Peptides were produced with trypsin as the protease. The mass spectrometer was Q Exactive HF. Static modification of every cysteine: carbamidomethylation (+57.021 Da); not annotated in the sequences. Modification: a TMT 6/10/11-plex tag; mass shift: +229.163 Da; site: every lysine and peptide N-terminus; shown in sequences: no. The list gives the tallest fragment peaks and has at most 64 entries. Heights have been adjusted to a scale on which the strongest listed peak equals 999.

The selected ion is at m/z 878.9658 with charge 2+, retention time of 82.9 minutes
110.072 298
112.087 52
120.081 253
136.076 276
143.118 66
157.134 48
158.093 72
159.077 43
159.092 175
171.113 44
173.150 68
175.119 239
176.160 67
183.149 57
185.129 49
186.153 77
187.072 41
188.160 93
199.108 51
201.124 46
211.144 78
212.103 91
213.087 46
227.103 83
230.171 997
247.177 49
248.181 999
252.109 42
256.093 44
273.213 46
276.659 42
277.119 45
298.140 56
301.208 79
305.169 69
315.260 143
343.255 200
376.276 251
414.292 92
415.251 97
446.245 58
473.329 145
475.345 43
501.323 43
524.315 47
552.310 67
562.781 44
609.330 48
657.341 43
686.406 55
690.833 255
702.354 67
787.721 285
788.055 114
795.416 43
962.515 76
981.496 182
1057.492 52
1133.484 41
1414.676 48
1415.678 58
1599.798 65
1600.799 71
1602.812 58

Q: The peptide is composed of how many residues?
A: 13 amino acid residues.

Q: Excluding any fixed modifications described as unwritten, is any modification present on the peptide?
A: No, nothing to report.

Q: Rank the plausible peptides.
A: LASQGFEFSWLSR
ID confidence: secure

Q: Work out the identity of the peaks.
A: 112.09 immonium R-NH3, 120.08 immonium F, 158.09 y1-NH3, 159.09 immonium W, 175.12 y1, 230.17 whole tag, 315.26 a1, 343.26 b1, 414.29 b2, 473.33 a3, 501.32 b3, 686.41 b5, 795.42 y6, 962.52 b7, 1414.68 y12, 1415.68 y12 isotope

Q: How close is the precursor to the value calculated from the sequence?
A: Calculated m/z 878.9646 implies an error of +1.3 ppm.